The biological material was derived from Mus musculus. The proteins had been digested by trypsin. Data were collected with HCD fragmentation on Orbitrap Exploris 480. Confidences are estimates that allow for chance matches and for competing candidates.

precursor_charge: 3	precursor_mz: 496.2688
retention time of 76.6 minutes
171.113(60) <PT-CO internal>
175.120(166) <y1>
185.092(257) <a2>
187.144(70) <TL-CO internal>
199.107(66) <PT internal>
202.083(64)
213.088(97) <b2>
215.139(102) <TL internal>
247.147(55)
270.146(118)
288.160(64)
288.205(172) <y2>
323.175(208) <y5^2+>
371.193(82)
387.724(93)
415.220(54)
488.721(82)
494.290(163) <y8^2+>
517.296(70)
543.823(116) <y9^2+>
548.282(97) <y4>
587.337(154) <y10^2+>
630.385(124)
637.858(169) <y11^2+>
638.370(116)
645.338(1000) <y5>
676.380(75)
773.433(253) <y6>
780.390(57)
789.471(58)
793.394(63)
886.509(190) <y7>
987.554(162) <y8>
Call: DPTSVTLKPMEIR
Conf.: 99%
Molecular formula: C64H111N17O21S
Monoisotopic mass: 1485.7861 Da
Error: -1.0 ppm
Protein: Lysosomal alpha-mannosidase (Man2b1, O09159)
Position in protein: 987-999
Protein's organism: Mus musculus
Cleavage: one end was not made by the enzyme
Order not shown by the fragments: D1-P2, M10-E11